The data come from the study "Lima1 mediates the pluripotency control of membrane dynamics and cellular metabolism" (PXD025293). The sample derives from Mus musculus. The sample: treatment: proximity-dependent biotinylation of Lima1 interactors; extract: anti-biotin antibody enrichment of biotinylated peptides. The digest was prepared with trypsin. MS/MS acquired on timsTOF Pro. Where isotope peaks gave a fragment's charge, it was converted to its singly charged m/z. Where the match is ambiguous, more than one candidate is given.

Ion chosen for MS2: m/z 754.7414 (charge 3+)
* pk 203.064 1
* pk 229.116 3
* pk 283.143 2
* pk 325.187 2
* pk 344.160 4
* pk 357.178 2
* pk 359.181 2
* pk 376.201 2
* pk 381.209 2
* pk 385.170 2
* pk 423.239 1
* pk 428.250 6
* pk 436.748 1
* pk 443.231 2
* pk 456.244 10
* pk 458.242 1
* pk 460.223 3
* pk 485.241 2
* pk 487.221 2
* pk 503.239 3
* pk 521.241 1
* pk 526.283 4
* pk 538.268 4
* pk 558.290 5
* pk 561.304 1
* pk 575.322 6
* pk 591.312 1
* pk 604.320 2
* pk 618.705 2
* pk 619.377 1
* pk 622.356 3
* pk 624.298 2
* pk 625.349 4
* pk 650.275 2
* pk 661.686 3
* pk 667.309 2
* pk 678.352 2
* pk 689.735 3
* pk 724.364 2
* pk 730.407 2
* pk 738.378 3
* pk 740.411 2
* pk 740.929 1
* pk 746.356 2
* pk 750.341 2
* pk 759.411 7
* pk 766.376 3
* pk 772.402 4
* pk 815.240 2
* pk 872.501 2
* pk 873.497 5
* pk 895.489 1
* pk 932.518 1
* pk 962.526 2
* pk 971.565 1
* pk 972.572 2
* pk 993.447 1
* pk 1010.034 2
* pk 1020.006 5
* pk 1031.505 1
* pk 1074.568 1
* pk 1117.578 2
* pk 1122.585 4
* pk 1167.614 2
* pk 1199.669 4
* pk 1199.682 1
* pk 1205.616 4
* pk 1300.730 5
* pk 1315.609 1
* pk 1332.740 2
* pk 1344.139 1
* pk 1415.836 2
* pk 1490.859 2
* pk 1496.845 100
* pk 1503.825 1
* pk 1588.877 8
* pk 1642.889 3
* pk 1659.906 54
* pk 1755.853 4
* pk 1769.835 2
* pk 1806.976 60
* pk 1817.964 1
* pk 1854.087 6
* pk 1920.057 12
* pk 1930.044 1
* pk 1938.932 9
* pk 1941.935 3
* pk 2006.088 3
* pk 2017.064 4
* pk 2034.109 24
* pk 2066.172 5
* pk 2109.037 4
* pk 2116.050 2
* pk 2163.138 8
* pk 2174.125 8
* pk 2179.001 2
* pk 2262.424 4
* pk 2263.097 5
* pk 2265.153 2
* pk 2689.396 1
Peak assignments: 381.209 (y3), 622.356 (y5), 759.411 (y6), 872.501 (y7), 436.748 (y7 2+), 971.565 (y8), 1199.682 (y10), 1300.730 (y11), 1496.845 (y13), 1659.906 (y14), 1806.976 (y15), 1920.057 (y16), 2034.109 (y17), 2163.138 (y18), 229.116 (b2), 456.244 (b4), 766.376 (b6), 1503.825 (b13), 740.411 (y13-NH3 2+), 1642.889 (y14-NH3), 895.489 (y15-NH3 2+), 2017.064 (y17-NH3), 932.518 (b16-H2O 2+), 428.250 (a4), 738.378 (a6), 357.178 (internal-ENL), 526.283 (internal-PVTLD), 538.268 (internal-NLFY), 972.572 (y8 13C)
Best hit: VENLFYPVTLDVLHQIFSK
Assignment confidence: 99%
Molecular formula: C108H164N24O29
Calculated monoisotopic mass: 2261.2096 Da
Mass error: -3.2 ppm
Intensity explained: 64%
Bond coverage: 13 of 18
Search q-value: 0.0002
Order taken from the database: P7-V8, L10-D11, Q15-I16, F17-K19